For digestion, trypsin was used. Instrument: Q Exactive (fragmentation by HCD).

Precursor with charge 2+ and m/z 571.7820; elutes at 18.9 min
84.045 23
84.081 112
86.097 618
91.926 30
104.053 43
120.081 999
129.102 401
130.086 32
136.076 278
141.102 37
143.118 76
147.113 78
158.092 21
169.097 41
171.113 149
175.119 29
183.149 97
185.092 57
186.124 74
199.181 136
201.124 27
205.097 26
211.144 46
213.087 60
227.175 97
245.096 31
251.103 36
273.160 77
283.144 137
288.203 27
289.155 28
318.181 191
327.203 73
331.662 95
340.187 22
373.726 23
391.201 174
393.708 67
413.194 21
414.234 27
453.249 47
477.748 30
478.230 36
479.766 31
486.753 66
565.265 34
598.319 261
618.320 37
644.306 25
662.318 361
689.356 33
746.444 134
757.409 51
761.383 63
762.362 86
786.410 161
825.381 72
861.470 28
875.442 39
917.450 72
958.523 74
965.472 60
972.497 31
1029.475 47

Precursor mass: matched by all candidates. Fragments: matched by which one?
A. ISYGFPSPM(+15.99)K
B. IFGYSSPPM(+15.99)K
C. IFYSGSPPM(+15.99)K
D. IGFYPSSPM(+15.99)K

Option: D; peptide: IGFYPSSPM(+15.99)K.

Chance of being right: 99%
Fragment ions:
imm(F): 120.08
imm(L/I): 86.10
y_1-H2O: 129.10
y_6: 662.32
imm(Y): 136.08
y_6-CH4SO: 598.32
b_3: 318.18
y_3: 391.20
b_2: 171.11
imm(K-NH3): 84.08
y_6^2: 331.66
y_1: 147.11
a_2: 143.12
y_3-CH4SO: 327.20
y_7: 825.38
y_7-CH4SO: 761.38
y_9-CH4SO: 965.47
internal PS: 185.09
y_9: 1029.48
imm(M): 104.05
y_4: 478.23
y_5: 565.27
y_1-NH3: 130.09
internal PM(+15.99): 245.10
y_4-CH4SO: 414.23
internal GF: 205.10
y_6-H2O: 644.31
y_7^2: 413.19